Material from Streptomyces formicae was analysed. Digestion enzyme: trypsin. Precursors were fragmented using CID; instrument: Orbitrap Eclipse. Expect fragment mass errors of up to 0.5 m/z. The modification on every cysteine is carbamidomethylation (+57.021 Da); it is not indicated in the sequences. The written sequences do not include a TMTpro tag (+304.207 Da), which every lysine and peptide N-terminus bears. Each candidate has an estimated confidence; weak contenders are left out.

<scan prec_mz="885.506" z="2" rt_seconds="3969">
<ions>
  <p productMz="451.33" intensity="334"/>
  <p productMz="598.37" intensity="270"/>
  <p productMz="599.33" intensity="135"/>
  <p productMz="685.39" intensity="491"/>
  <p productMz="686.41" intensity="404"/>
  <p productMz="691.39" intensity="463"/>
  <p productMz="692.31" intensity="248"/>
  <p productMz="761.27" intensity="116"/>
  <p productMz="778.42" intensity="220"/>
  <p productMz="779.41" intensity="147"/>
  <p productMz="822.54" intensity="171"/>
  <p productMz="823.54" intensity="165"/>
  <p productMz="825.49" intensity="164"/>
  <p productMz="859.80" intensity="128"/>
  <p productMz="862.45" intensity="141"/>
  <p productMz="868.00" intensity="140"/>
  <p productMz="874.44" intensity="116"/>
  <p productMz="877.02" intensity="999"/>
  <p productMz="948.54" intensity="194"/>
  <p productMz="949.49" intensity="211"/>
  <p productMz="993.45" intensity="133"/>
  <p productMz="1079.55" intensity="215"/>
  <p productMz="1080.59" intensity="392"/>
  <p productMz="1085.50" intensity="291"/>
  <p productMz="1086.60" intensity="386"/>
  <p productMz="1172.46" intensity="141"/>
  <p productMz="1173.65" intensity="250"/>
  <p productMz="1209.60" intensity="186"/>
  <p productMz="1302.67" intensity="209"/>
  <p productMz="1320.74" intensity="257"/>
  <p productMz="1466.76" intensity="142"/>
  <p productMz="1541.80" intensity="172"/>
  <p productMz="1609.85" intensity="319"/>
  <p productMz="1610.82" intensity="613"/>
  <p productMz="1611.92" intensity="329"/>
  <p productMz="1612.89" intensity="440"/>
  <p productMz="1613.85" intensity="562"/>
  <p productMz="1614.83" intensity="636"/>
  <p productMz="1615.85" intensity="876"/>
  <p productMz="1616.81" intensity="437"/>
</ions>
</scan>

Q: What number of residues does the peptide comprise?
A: Number of residues: 11.

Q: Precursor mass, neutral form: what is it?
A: (m/z − 1.00728) × 2 = 1768.997 Da.

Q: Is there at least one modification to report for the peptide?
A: Nope.

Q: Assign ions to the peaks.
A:
ion	m/z
y1	451.33
y2	598.37
y3	685.39
y4	822.54
y7	1079.55
b4	691.39
b5	778.42
b7	948.54
b8	1085.50
y5-NH3	862.45
y2 M+1	599.33
b4 M+1	692.31

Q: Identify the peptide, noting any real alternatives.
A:
1. GSLESIGHSFK, 99%

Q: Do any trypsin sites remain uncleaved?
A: No missed cleavages.

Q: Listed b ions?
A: b4, b5, b7 and b8.

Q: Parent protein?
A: Glutathione hydrolase proenzyme (KY5_6696, A0A291QJS0), residues 534 to 544.

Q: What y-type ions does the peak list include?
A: y1, y2, y3, y4 and y7.